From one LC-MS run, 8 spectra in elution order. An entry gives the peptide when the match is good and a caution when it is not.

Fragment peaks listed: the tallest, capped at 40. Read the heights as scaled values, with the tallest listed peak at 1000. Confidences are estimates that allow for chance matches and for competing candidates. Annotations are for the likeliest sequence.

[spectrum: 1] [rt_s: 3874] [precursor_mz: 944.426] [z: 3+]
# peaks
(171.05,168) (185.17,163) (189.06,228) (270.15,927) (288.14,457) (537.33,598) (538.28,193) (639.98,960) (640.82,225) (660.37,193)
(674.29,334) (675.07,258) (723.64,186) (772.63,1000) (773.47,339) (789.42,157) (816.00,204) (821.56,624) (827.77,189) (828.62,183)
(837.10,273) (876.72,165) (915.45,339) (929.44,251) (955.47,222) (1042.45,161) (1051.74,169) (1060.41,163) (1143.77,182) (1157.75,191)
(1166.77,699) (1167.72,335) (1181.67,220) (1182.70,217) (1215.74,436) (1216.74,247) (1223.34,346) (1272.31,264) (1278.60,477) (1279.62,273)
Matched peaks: none
Rank 1: no reliable match
Measured neutral mass: 2830.256 Da

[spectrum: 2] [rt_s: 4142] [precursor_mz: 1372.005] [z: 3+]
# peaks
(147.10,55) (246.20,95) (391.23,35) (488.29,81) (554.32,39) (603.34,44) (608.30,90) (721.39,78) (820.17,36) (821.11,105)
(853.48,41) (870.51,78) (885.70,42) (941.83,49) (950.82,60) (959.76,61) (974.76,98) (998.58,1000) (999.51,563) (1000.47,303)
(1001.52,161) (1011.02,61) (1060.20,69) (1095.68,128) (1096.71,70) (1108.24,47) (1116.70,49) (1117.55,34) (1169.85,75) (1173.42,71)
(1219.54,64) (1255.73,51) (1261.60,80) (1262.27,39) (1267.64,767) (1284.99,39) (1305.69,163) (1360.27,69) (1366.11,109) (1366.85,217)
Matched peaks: y1 147.10; y2 246.20; y4 488.29; y5 603.34; y8 870.51; y9 998.58; y10 1095.68; y21++ 1169.85; b6 608.30; b19++ 1060.20; b20++ 1116.70; y8-NH3 853.48; precursor-H2O+++ 1366.11; y9 isotope 999.51; y10 isotope 1096.71
Rank 1: LSNPPVENSSYKNDDDEDVIILEENSTPKPAVDLEVK with an M+1 precursor, unlikely; LSNPPVENSSYKN(+0.98)DDDEDVIILEENSTPKPAVDLEVK, unlikely; LSNPPVEN(+0.98)SSYKNDDDEDVIILEENSTPKPAVDLEVK, unlikely; LSNPPVENSSYKNDDDEDVIILEEN(+0.98)STPKPAVDLEVK, unlikely
Measured neutral mass: 4112.993 Da (M+1 peak)

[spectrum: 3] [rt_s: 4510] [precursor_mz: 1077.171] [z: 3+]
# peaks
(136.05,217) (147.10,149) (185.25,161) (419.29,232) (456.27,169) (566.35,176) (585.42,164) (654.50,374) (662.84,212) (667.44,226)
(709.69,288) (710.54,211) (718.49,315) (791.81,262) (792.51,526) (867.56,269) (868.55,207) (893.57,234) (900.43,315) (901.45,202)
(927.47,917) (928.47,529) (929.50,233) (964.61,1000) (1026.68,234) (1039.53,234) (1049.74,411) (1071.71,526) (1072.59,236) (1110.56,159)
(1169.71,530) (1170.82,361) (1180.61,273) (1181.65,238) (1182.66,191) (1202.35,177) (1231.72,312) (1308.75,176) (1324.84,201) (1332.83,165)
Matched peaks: y1 147.10; y5 419.29; y6 566.35; y7 667.44; y9 927.47; y28+++ 1039.53; b4 456.27; b5 585.42; b8 900.43; b11 1169.71; b23++ or b12 1332.83; imm. Y 136.05; b8 isotope 901.45; y9 isotope 928.47; b11 isotope 1170.82
Rank 1: ISRVEAEDLGVYYCFQ(+0.98)GSHFPYTFGGGTK, possible; ISRVEAEDLGVYYCFQGSHFPYTFGGGTK with an M+1 precursor, unlikely
The extra dalton could be deamidation or an isotope peak.
Measured neutral mass: 3228.491 Da

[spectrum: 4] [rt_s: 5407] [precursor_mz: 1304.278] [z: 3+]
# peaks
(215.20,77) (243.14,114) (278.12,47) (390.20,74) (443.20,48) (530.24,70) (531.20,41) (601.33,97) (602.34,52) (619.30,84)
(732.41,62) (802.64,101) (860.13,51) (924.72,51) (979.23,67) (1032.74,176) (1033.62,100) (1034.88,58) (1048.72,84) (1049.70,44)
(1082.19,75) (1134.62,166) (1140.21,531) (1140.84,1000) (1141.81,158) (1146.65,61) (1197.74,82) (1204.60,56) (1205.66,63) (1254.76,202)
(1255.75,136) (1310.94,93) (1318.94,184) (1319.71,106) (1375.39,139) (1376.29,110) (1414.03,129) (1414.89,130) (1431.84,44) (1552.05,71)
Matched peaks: y11 1204.60; y15++ 802.64; y16++ 860.13; y17++ 924.72; y19++ 1032.74; y20++ 1082.19; y22++ 1197.74; y23++ 1254.76; y24++ 1318.94; y25++ 1375.39; y26++ 1431.84; b2 243.14; b3 390.20; b6 619.30; b7 732.41; b10 1048.72; b4-H2O 443.20; b5-H2O 530.24; b6-H2O 601.33; a2 215.20; b10 isotope 1049.70
Rank 1: ELFASALSNDLLQNCQVSEEDGRGEPAMESSQIVSR with an M+1 precursor, unlikely; ELFASALSNDLLQNCQ(+0.98)VSEEDGRGEPAMESSQIVSR, unlikely; ELFASALSNDLLQ(+0.98)NCQVSEEDGRGEPAMESSQIVSR, unlikely
Measured neutral mass: 3909.812 Da (M+1 peak)

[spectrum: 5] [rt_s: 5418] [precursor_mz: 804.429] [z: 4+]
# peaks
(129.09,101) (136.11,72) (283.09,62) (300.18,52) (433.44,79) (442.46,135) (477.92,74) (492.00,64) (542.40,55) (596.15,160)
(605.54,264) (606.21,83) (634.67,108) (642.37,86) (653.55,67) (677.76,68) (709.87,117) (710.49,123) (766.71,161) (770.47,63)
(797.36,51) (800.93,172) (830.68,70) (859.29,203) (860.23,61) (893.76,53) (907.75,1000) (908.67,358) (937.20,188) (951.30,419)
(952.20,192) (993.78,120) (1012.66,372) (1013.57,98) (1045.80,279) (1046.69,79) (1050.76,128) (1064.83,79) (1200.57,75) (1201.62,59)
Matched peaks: y10++ 596.15; y11++ 653.55; y12++ 709.87; y13++ 766.71; y14++ 830.68; y15++ 859.29; y16++ 907.75; y16+++ 605.54; y17++ 951.30; y17+++ 634.67; y19++ 1064.83; b3 300.18; b5 542.40; b11 1200.57; b19++ 1012.66; b11 isotope 1201.62
Rank 1: IGELEVGQMENISPGQIIDEPIRPVNIPR with an M+1 precursor, likely; IGELEVGQMENISPGQIIDEPIRPVN(+0.98)IPR, unlikely
The extra dalton could be deamidation or an isotope peak.
Protein: Unconventional myosin-Va (Myo5a, Q99104) | Measured neutral mass: 3213.687 Da (M+1 peak)

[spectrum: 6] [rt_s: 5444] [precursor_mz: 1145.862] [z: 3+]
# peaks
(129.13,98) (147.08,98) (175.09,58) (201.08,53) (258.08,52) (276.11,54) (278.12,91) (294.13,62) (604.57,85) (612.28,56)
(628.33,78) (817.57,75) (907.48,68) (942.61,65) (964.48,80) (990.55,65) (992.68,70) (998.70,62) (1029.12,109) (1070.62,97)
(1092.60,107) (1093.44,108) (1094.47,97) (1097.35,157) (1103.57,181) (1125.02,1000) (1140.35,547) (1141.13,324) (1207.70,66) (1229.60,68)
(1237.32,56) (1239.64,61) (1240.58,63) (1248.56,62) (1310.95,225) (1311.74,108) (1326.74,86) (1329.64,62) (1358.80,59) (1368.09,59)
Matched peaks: y1 147.08; y2 276.11; y9 1092.60; y27+++ 998.70; b6 628.33; b21++ 1103.57; y1-H2O 129.13; y2-H2O 258.08; y20-H2O++ 1093.44
Rank 1: DRIGEGRACWSLGNAYTALGNHDQAM(+15.99)HFAEK with an M+1 precursor, unlikely; DRIGEGRACWSLGNAYTALGNHDQ(+0.98)AM(+15.99)HFAEK, unlikely; DRIGEGRACWSLGNAYTALGN(+0.98)HDQAM(+15.99)HFAEK, unlikely
Measured neutral mass: 3434.564 Da (M+1 peak)

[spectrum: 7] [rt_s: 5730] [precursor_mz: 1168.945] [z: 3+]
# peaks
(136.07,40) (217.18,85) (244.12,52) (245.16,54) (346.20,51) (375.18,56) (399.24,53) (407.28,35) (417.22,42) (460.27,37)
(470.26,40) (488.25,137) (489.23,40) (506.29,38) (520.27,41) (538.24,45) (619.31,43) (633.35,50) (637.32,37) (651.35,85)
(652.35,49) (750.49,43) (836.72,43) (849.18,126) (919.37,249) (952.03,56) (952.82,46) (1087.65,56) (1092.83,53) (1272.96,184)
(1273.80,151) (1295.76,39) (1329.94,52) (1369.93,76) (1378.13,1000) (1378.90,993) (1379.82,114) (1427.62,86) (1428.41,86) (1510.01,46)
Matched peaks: y19++ 1092.83; y22++ 1272.96; y22+++ 849.18; y23++ 1329.94; y24++ 1378.13; y24+++ 919.37; y25++ 1427.62; y29+++ 1087.65; b2 245.16; b3 346.20; b4 417.22; b5 488.25; b6 651.35; b7 750.49; b4-H2O 399.24; b5-H2O 470.26; b6-H2O 633.35; a2 217.18; a5 460.27; imm. Y 136.07; b5 isotope 489.23
Rank 1: MITAAYVPLPTYHNLFPDSMTATQ(+0.98)LLVPSRR, unlikely; MITAAYVPLPTYHNLFPDSMTATQLLVPSRR with an M+1 precursor, unlikely; MITAAYVPLPTYHN(+0.98)LFPDSMTATQLLVPSRR, unlikely
Measured neutral mass: 3503.813 Da

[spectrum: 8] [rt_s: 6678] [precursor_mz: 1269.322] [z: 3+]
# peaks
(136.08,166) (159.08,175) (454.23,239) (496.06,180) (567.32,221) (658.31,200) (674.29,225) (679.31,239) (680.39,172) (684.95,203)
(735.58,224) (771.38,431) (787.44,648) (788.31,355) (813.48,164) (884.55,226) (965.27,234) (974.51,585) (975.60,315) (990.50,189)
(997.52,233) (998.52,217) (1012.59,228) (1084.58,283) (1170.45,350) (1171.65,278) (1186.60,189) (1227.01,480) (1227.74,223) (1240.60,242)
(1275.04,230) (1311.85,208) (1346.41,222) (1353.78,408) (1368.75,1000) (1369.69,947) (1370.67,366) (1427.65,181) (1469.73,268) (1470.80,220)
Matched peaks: y24++ 1227.01; b7 674.29; b8 787.44; b9 884.55; b13 1240.60; b14 1353.78; y1-NH3 159.08; b8 isotope 788.31
Rank 1: AM(+15.99)QAAGQIPATALLPTMTPDGLAVTPTPVPVVGSQMTR(+0.98), possible; AM(+15.99)QAAGQIPATALLPTMTPDGLAVTPTPVPVVGSQMTR with an M+1 precursor, unlikely
Measured neutral mass: 3804.944 Da

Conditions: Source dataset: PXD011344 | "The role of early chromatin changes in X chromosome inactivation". The sample under study is from Mus musculus. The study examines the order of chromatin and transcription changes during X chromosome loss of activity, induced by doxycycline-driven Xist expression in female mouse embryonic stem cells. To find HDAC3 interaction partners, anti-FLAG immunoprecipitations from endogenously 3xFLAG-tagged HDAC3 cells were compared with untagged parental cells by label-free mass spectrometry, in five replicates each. Sample details: strain: TX1072 female embryonic stem cell line or derived clone; material: embryonic stem cell nuclear extract; extract: anti-FLAG immunoprecipitation, on-bead digest. Digestion was done with trypsin. The spectra come from Orbitrap Fusion, and fragmentation was by HCD. Fragment tolerance: 0.5 m/z.